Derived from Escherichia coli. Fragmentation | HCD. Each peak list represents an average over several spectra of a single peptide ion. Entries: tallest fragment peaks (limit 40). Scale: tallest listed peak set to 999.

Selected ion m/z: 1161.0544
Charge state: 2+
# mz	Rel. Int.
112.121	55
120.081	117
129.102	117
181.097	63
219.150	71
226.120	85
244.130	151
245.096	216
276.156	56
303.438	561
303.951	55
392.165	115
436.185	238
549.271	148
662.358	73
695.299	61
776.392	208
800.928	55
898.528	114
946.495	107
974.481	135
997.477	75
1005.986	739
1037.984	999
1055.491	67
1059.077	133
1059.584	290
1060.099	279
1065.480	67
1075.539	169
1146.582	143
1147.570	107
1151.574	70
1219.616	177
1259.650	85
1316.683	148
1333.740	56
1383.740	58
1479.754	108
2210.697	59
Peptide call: FVPM(ox)FGM(ox)YGLAEAVNLLC(cam)EK - almost certain
Modifications: oxidation on M4, oxidation on M7 and carbamidomethylation on C18
Cleavages seen: 12 of 19
From protein: Uncharacterized protein YjjI (yjjI, P37342)
Protein's organism: Escherichia coli
Annotation:
mz,ion
120.081,imm F
129.102,y1-H2O
219.150,a2
245.096,internal-PM(ox)
276.156,y2
392.165,internal-PM(ox)F
436.185,y3
549.271,y4
662.358,y5
776.392,y6
946.495,y8
1005.986,y18-CH4SO++
1037.984,y18++
1075.539,y9
1146.582,y10
1147.570,y10 iso1
1259.650,y11
1316.683,y12
1479.754,y13